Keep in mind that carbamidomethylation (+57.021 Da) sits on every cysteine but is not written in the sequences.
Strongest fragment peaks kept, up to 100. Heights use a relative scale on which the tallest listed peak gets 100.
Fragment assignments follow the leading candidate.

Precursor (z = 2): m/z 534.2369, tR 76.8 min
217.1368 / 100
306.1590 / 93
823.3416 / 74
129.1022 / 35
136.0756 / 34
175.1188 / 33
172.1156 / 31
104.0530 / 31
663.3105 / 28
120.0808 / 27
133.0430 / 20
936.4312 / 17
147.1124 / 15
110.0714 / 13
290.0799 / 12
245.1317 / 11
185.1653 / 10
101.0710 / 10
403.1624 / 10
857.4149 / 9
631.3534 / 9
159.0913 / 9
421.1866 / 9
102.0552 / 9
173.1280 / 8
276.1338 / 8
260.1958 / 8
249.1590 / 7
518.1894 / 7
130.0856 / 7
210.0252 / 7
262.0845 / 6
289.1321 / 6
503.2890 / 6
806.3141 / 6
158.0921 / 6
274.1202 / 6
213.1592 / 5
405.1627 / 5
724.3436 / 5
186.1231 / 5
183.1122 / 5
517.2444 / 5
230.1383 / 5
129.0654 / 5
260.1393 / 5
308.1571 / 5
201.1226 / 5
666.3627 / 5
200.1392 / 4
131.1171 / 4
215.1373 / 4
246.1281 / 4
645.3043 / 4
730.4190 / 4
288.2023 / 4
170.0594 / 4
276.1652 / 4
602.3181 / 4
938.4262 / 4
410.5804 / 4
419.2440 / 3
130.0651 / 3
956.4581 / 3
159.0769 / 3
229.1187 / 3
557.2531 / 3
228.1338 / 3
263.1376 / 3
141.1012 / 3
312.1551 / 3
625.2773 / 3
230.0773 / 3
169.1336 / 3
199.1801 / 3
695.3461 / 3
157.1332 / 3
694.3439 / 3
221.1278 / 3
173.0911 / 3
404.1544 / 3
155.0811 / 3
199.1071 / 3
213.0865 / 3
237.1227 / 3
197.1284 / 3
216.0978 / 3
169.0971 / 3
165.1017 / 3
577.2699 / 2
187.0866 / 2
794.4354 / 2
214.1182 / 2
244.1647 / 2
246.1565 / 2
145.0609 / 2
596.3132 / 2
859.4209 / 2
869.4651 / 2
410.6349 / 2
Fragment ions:
102.0552: immonium E
104.0530: immonium M
133.0430: immonium C(cam)
158.0921: y(1)-NH3
175.1188: y(1)
201.1226: internal LD-CO
217.1368: a(2)
229.1187: internal LD
245.1317: b(2)
246.1281: internal LC-CO
262.0845: internal CE-CO
274.1202: internal LC
289.1321: y(2)-NH3
290.0799: internal CE
306.1590: y(2)
403.1624: internal LCE
405.1627: b(3)
421.1866: y(3)
517.2444: y(4)-NH3
518.1894: internal CELD
645.3043: y(5)-H2O
663.3105: y(5)
806.3141: y(6)-NH3
823.3416: y(6)
936.4312: y(7)
Peptide: MLCELDMR (prob. 0.99)
Molecular formula: C42H74N12O14S3 | Calculated monoisotopic mass: 1066.4610 Da | Precursor error: -1.6 ppm | Explained intensity: 54% | Cleavages seen: 6 of 7 | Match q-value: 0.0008 | Observed mass: 1066.459 Da | Residues the ladder does not order: E4-L5

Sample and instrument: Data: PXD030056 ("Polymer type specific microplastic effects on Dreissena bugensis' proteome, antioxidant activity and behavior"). Sample: Dreissena rostriformis bugensis. The sample: material: digestive gland. Proteolytic enzyme: trypsin. Recorded on Q Exactive HF-X.